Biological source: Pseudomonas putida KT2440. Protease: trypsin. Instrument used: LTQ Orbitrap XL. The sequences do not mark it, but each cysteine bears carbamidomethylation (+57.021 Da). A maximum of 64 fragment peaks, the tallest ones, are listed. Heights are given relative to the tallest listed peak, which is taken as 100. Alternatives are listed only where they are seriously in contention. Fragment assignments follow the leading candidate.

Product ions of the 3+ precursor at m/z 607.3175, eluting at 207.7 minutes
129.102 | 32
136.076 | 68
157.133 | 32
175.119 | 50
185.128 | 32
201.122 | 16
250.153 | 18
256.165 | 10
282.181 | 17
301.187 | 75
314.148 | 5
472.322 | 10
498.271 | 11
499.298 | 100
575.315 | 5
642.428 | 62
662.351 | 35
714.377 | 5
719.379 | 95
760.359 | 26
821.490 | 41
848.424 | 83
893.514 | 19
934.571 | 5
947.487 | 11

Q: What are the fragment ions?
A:
136.08  immonium Y
157.13  AL-CO internal
175.12  y1+
185.13  AL internal
250.15  y4++
314.15  b3+
498.27  b5+
499.30  y4+
662.35  y5+
719.38  y6+
760.36  b7+
848.42  y7+
947.49  y8+

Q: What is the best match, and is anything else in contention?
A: NAQALFDIVEGYPQVR - 99%